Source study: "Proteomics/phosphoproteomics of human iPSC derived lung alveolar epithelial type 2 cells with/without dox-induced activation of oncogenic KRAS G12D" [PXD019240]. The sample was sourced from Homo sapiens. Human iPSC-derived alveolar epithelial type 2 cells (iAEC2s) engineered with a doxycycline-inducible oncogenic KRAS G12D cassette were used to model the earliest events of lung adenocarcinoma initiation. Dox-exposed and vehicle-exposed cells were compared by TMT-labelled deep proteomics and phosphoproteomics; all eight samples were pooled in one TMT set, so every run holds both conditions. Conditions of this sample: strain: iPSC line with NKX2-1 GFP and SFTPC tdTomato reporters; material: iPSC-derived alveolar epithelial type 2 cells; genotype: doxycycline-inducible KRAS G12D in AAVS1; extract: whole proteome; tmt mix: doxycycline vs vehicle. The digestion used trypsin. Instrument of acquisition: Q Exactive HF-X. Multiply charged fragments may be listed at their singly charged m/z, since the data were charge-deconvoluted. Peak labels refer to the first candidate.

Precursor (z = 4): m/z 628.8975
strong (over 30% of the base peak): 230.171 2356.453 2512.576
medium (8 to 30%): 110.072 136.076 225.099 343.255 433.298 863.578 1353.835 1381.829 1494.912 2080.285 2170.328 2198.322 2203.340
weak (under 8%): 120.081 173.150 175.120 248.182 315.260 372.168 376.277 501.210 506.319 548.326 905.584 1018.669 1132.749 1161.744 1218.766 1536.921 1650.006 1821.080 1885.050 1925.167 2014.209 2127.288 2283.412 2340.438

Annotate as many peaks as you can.
376.28 y1+ | 433.30 y2+ | 548.33 y3+ | 905.58 y4+ | 1018.67 y5+ | 1536.92 y10+ | 1650.01 y11+ | 2170.33 y13+ | 343.26 b1+ | 506.32 b2+ | 863.58 b3+ | 1161.74 b6+ | 1218.77 b7+ | 1381.83 b8+ | 1494.91 b9+ | 2080.29 b12+ | 315.26 a1+ | 1353.84 a8+ | 2512.58 precursor+ | 136.08 imm(Y) | 230.17 whole tag

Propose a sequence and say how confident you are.
(+229.16)-IYK(+229.16)IGQGYLIK(+229.16)DGK(+229.16)
Probability correct: 0.99